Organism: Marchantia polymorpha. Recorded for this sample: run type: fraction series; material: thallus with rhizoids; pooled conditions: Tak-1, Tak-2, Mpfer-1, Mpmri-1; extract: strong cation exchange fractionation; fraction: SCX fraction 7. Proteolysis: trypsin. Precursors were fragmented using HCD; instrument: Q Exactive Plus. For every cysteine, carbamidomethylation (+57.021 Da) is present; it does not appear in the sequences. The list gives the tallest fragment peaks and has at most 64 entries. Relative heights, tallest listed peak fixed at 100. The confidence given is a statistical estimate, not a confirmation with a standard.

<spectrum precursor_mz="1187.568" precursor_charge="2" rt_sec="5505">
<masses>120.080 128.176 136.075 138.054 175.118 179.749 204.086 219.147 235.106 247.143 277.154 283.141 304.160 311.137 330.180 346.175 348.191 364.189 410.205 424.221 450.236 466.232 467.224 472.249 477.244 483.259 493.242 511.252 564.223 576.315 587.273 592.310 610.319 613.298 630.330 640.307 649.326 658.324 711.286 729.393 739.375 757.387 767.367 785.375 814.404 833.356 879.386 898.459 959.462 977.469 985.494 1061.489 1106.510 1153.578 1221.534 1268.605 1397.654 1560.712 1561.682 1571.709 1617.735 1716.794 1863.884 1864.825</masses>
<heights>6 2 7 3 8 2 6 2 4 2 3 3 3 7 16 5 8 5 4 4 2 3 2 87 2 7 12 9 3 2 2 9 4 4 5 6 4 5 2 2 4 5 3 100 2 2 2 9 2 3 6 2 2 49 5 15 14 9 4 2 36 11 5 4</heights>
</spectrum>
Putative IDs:
#1 FSLYFVGYEDPASIPTDPAER (prob. 0.99)
Modifications: none; Elemental formula: C110H156N24O35; Matched intensity: 87%; Neutral mass: 2373.121 Da; Stretches of unproven order: F1-S2, P11-A12, P15-T16, P18-A19
Fragment ions: {"F immonium": 120.080, "Y immonium": 136.075, "y1": 175.118, "internal FV-CO": 219.147, "b2": 235.106, "internal FV": 247.143, "internal LY": 277.154, "internal YF-CO": 283.141, "y2": 304.160, "internal YF": 311.137, "b3-H2O": 330.180, "b3": 348.191, "internal YFV": 410.205, "internal LYF": 424.221, "internal YFVG": 467.224, "y4": 472.249, "a4": 483.259, "b4-H2O": 493.242, "b4": 511.252, "y5": 587.273, "a5": 630.330, "b5-H2O": 640.307, "b5": 658.324, "a6": 729.393, "b6-H2O": 739.375, "b6": 757.387, "y7-H2O": 767.367, "y7": 785.375, "b7": 814.404, "y8": 898.459, "b8-H2O": 959.462, "b8": 977.469, "y9": 985.494, "b9": 1106.510, "y11": 1153.578, "b10": 1221.534, "y12": 1268.605, "y13": 1397.654, "y14": 1560.712, "y15": 1617.735, "y16": 1716.794, "y17": 1863.884}